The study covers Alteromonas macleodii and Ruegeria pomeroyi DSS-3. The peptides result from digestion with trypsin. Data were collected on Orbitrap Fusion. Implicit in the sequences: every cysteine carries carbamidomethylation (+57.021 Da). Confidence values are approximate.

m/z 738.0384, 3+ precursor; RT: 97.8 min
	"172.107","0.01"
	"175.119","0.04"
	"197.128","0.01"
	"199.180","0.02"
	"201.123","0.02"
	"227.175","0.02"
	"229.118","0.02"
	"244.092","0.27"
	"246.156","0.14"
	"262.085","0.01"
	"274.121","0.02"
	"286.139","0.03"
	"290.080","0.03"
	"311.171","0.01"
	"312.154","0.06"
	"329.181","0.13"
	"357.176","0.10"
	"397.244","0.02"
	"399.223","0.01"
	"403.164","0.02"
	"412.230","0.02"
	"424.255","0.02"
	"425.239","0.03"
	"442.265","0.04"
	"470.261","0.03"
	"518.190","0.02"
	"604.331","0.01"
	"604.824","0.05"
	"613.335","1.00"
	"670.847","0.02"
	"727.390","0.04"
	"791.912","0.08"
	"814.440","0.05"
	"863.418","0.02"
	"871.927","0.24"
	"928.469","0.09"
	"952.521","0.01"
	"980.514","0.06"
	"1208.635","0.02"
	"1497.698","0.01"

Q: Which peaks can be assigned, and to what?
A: {"y(1)": 175.119, "int. LL-CO": 199.180, "int. SL": 201.123, "int. LL": 227.175, "int. DL": 229.118, "b(3)": 244.092, "y(2)": 246.156, "int. CE-CO": 262.085, "int. LC": 274.121, "int. GDL": 286.139, "int. CE": 290.080, "a(4)": 329.181, "b(4)": 357.176, "int. GDLL": 399.223, "int. LCE": 403.164, "int. PGTR": 412.230, "a(5)": 442.265, "b(5)": 470.261, "int. CELD": 518.190, "y(12)-H2O++": 604.331, "y(12)-NH3++": 604.824, "y(12)++": 613.335, "y(13)++": 670.847, "y(14)++": 727.390, "y(15)++": 791.912, "y(8)": 814.440, "y(16)-NH3++": 863.418, "y(16)++": 871.927, "y(17)++": 928.469, "y(12)-NH3": 1208.635}

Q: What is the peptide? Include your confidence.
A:
* AGDLLCELDPGTRPASLAEAR 99%

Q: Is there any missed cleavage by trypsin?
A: The peptide contains none.

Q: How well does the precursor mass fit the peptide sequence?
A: A theoretical m/z of 738.0391 puts the error at -0.9 ppm.

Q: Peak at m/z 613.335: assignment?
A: m/z: 613.335 | Ion: y(12)++ | Description: the last 12 residues (PGTRPASLAEAR), charge 2+

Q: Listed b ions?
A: b3, b4 and b5.